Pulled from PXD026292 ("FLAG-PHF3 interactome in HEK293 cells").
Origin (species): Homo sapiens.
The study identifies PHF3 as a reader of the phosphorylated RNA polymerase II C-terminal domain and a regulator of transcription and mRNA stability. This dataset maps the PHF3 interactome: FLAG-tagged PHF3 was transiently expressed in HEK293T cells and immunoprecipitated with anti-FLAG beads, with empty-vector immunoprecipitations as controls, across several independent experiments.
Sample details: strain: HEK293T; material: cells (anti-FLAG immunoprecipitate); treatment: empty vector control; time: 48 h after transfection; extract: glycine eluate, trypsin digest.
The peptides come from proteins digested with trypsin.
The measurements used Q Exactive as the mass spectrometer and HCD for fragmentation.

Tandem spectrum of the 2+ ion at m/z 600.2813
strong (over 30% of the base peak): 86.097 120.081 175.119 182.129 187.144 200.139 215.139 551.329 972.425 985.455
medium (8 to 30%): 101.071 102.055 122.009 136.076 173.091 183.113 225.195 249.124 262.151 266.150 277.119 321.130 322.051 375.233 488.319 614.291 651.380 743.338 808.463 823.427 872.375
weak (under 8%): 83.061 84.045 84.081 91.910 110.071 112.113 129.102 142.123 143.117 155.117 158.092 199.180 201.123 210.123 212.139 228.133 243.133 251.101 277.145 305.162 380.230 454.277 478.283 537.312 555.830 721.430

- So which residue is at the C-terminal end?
  R (arginine).

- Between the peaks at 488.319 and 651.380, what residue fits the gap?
  The step is 163.061; tyrosine (Y) has residue mass 163.063 and matches it.

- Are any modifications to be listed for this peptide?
  Yes, the peptide bears methylthio (MMTS) blocking on C3.

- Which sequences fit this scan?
  QVC[Methylthio]GDYLLSR
How sure: 99%

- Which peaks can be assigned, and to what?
    86.097 L/I immonium
  972.425 y8
  175.119 y1
  200.139 a2
  651.380 y5
  136.076 Y immonium
  322.051 internal-C[Methylthio]GD
  101.071 a1
  375.233 y3
  488.319 y4
  262.151 y2
  823.427 y7
  210.123 b2-H2O
  84.045 Q-NH3 immonium
  158.092 y1-NH3
  228.133 b2

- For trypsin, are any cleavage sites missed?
  No, none.

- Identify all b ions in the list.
  b2.

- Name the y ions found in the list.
  y1, y2, y3, y4, y5, y7 and y8.